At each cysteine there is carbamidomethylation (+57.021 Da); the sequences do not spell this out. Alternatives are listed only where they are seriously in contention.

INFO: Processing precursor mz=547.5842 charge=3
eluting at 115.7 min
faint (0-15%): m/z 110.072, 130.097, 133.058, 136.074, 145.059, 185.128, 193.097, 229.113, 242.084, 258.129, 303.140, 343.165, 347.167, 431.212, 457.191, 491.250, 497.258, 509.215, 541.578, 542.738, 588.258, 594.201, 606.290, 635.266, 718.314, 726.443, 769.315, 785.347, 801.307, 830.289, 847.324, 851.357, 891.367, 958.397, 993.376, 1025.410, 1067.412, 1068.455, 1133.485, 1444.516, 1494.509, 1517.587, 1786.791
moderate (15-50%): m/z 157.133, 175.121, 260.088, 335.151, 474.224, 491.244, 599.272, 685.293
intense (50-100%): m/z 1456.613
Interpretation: ALSGDLGYEEN[+0.9840]CRR [good, 95%]
Mods: deamidation on N11
Chemical formula: C66H105N21O26S
Theoretical neutral mass: 1639.7260 Da
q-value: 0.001
Observed mass: 1639.731 Da
Peak annotations:
mz,ion
175.121,y1 +R
491.250,y3 +CR
542.738,y8++
599.272,y9++ +L
685.293,y11++ +GD
1456.613,y12 +S
785.347,y13++ +L
185.128,b2 +AL
474.224,y3-NH3
847.324,y6-NH3
1067.412,y8-NH3
1133.485,b11-NH3
157.133,a2
541.578,parent-H2O+++
145.059,int. SG
260.088,int. SGD
136.074,immonium Y

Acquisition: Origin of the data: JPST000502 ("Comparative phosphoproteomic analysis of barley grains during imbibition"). Conditions of this sample: organism: Hordeum vulgare; strain: Golden Promise; material: embryo; extract: phosphopeptide enrichment (HAMMOC, titania). Proteolysis was carried out with trypsin. Tandem mass spectra were obtained on TripleTOF 5600.